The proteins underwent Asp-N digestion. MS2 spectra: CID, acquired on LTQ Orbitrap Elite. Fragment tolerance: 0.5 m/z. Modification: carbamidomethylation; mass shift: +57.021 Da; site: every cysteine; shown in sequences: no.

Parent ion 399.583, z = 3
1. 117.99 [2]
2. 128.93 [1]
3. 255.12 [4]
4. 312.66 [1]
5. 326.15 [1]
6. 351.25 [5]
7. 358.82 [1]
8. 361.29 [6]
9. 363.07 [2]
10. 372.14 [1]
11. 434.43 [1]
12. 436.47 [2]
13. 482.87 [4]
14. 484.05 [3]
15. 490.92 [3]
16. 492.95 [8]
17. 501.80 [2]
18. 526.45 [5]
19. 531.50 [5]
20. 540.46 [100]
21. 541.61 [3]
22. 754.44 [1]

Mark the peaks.
540.46 → b(10)^2
492.95 → y(9)^2
531.50 → b(10)-18^2

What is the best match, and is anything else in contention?
DPLKVVRTGLV
Confidence in the match: 99%

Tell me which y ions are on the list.
y9.

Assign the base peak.
It is b(10)^2 at m/z 540.46: the first 10 residues (DPLKVVRTGL), charge 2+.

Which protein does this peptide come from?
Heat shock protein 60, mitochondrial (hsp60, Q09864), residues 530 to 540.

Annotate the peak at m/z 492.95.
The ion y(9)^2 gives the peak at m/z 492.95; it corresponds to the last 9 residues (LKVVRTGLV), charge 2+.